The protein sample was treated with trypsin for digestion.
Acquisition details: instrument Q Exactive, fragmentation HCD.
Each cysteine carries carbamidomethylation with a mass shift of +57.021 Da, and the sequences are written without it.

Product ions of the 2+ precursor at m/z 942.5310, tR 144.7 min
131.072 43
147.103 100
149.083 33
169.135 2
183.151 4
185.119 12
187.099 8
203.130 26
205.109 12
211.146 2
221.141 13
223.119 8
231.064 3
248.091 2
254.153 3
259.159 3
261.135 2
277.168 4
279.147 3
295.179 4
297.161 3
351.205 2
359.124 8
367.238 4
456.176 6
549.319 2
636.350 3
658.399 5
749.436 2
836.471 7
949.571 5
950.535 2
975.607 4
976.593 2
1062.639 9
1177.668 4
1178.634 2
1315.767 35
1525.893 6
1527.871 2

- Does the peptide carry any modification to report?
  No, there is none to report.

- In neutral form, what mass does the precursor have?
  Multiplying (m/z − 1.00728) by 2 gives a neutral mass of 1883.047 Da.

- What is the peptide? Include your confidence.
    DDQPLPGVLLSLSGGLFR, very strong

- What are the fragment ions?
  1315.767: y13, 1062.639: y10, 359.124: b3, 836.471: y8, 456.176: b4, 658.399: y13 2+, 367.238: int(LPGV), 231.064: b2, 254.153: int(PGV), 636.350: y6, 549.319: y5, 749.436: y7